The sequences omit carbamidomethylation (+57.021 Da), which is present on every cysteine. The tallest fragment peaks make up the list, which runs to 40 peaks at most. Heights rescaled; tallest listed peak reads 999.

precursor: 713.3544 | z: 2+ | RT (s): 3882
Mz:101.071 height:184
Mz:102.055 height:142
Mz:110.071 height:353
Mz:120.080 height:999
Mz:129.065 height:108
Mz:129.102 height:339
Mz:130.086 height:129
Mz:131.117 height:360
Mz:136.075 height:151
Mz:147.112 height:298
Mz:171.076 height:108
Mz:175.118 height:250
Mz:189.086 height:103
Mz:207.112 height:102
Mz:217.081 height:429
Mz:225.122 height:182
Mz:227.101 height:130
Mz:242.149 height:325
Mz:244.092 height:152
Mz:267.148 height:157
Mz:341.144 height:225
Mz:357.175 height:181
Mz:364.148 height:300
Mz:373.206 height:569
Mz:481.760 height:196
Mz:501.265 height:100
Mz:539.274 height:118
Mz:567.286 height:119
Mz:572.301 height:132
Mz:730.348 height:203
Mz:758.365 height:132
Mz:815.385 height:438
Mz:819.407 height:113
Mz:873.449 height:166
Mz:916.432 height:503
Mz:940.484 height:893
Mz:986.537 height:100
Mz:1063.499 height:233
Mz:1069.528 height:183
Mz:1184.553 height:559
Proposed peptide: LQDEPLYQTYR - 99%
Elemental formula: C64H96N16O21; Monoisotopic mass: 1424.6936 Da; Cleavages seen: 6 of 10; Protein: Rho guanine nucleotide exchange factor 15b (arhgef15b, A0A671VR00); Location: 505-515; Precursor neutral mass: 1424.694 Da; Residues whose order the peaks leave open: L1-Q2, P5-L6, Q8-Y10
Assignments:
ion	m/z
y7	940.484
y9	1184.553
b2	242.149
y1	175.118
y5	730.348
immonium Q	101.071
y8	1069.528
b2-NH3	225.122
b3	357.175
immonium Y	136.075
immonium E	102.055
y4	567.286

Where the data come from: The specimen is from Sparus aurata. Proteolysis: trypsin. The instrument in this experiment was Q Exactive.